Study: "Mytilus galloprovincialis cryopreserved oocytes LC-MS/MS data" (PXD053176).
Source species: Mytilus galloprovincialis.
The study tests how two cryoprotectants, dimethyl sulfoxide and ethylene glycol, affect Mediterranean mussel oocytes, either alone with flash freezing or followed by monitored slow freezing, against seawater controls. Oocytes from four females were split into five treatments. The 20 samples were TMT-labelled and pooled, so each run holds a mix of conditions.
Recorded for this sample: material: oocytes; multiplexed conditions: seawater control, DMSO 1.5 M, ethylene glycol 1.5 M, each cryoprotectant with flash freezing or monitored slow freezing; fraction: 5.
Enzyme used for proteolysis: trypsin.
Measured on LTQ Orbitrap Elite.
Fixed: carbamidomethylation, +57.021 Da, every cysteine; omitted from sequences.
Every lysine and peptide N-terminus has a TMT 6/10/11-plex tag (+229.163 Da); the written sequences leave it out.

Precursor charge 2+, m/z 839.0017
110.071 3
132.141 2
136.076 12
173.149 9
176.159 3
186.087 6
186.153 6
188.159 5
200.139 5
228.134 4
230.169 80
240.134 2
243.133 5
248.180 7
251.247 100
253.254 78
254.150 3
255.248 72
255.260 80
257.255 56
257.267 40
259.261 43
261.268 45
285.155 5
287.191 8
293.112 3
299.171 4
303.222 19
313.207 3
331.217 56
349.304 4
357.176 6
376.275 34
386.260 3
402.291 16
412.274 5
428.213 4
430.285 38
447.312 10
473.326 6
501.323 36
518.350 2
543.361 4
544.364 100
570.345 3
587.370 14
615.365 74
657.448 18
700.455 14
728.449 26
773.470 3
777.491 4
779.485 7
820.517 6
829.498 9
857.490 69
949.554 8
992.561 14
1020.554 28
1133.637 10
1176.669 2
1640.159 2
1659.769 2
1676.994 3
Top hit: TVANIEYLPAK
Reliability: 99%
Elemental formula: C72[13C]8H131N15[15N]2O21; Error: -1.6 ppm; Matched intensity: 56%; Backbone bonds with an ion: 10 of 10; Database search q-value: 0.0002; Protein match: Vitellogenin domain-containing protein (MGAL_10B060088, A0A8B6F476); Taxon: Mytilus galloprovincialis; Observed mass: 1675.989 Da; Residues the ladder does not order: none
Labelled peaks:
* 136.076 = imm. Y
* 186.087 = internal AN
* 200.139 = internal NI-CO
* 228.134 = internal NI
* 230.169 = tag ion
* 243.133 = internal IE
* 285.155 = internal VAN
* 293.112 = internal EY
* 299.171 = internal ANI
* 303.222 = a1
* 331.217 = b1
* 357.176 = internal NIE
* 376.275 = y1
* 402.291 = a2
* 412.274 = b2-H2O
* 428.213 = internal ANIE
* 430.285 = b2
* 447.312 = y2
* 473.326 = a3
* 501.323 = b3
* 544.364 = y3
* 587.370 = a4
* 615.365 = b4
* 657.448 = y4
* 700.455 = a5
* 728.449 = b5
* 820.517 = y5
* 829.498 = a6
* 857.490 = b6
* 949.554 = y6
* 992.561 = a7
* 1020.554 = b7
* 1133.637 = b8
* 1176.669 = y8
* 1676.994 = prec